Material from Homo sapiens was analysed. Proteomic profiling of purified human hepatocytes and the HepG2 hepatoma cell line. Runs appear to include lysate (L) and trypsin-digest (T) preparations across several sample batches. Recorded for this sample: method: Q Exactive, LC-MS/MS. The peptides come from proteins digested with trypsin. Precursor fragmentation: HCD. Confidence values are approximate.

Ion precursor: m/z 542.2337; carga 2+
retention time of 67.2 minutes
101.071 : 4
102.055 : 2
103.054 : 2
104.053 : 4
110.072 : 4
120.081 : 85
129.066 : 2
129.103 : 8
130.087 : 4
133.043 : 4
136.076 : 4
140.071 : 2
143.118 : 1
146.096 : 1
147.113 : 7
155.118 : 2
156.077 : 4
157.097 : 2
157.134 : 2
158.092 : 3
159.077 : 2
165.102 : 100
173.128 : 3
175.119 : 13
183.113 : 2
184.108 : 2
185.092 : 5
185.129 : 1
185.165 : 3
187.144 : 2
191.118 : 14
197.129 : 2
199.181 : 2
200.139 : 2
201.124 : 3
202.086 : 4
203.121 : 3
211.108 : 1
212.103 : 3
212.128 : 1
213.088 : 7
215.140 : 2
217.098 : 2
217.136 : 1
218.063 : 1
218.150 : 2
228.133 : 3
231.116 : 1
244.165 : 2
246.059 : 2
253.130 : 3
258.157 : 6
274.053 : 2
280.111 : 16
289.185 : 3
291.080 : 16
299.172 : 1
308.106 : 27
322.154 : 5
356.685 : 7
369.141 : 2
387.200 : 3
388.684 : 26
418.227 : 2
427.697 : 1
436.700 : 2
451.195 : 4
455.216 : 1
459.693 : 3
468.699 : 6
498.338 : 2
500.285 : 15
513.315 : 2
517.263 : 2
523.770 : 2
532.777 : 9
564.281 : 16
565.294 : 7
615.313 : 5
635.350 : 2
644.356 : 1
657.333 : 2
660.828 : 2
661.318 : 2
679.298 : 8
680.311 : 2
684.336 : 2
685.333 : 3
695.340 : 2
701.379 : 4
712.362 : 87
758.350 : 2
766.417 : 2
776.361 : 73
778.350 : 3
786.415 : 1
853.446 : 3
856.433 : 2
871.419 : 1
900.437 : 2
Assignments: Imm-E = 102.06, Imm-M = 104.05, Imm-F = 120.08, Imm-C(cam) = 133.04, y1-NH3 = 158.09, y1 = 175.12, y2-CH4SO = 258.16, a2 = 280.11, b2 = 308.11, y2 = 322.15, y6-CH4SO++ = 356.69, y3-CH4SO = 387.20, y6++ = 388.68, y7-CH4SO++ = 436.70, y3 = 451.20, internal-PDIE = 455.22, y7-H2O++ = 459.69, y7++ = 468.70, y4-CH4SO = 500.29, y4 = 564.28, y5-CH4SO = 615.31, y6-CH4SO = 712.36, y6-H2O = 758.35, y6 = 776.36
Possible identities:
1. FC[Carbamidomethyl]PDIEM[Oxidation]R | almost certain
Mods: carbamidomethylation on C2 and oxidation on M7
Monoisotopic mass: 1082.4525 Da
Mass error: +0.3 ppm
Share of listed intensity explained: 56%
Neutral mass: 1082.453 Da
Likely interfering peptide: QTSSIFEAAK (2+, m/z 541.28): y1 = 147.11, y2 = 218.15, y3 = 289.19, y4 = 418.23, b5 = 517.26, y5 = 565.29